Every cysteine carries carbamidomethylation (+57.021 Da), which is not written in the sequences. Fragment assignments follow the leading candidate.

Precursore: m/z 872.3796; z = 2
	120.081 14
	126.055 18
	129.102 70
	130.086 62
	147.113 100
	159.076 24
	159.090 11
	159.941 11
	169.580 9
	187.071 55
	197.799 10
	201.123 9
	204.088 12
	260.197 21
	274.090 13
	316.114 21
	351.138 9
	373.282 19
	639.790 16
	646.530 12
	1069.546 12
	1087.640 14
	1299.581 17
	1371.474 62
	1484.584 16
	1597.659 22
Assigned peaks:
147.113 y1 +K
260.197 y2 +L
373.282 y3 +L
1069.546 y10
1299.581 y12 +DD
187.071 b2 +DA
316.114 b3 +E
1371.474 b13
1484.584 b14 +L
1597.659 b15 +L
129.102 y1-H2O
130.086 y1-NH3
159.076 a2
201.123 int(SL)
Call: DAEEDDSLANSSDLLK with a sodium ion in place of a proton (+21.982 Da); the site is not settled
Posterior probability: 40%
Observed mass: 1742.745 Da

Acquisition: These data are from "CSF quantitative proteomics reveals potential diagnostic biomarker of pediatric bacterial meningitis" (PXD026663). Sample source (organism): Homo sapiens. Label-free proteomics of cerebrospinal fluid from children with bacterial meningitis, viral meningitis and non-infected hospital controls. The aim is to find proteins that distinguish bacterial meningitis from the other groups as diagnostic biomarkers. Experimental condition: material: cerebrospinal fluid. The sample was digested using trypsin. Mass spectrometer used: Q Exactive. The software merged each recognised isotope cluster into one peak at charge 1.